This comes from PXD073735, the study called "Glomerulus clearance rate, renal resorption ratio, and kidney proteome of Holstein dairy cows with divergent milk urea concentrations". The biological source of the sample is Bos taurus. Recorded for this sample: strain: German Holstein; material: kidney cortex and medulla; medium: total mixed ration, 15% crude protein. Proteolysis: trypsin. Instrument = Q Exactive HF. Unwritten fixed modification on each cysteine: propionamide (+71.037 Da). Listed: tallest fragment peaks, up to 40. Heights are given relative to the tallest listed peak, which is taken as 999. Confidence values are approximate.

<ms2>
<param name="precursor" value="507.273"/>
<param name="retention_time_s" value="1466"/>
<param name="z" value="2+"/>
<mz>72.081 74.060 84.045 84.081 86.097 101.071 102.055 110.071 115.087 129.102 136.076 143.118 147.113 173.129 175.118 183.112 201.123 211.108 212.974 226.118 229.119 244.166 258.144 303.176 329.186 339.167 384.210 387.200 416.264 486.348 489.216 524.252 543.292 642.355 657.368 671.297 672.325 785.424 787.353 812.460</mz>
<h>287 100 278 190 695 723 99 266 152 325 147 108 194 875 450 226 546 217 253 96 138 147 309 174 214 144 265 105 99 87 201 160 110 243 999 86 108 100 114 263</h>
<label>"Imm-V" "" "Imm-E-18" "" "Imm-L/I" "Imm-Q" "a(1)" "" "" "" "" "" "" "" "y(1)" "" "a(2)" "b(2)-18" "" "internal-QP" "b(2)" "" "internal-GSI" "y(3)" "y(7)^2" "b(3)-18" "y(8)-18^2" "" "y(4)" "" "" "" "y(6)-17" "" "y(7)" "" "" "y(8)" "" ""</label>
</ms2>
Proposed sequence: EVQPGSIAGR [confident, 99%]
Elemental formula: C42H72N14O15 | Calculated monoisotopic mass: 1012.5302 Da | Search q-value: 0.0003 | Protein match: InaD-like protein (PATJ, A0A3Q1MW68) | Position in protein: 166-175 | Stretches of unproven order: E1-V2, P4-S6, A8-G9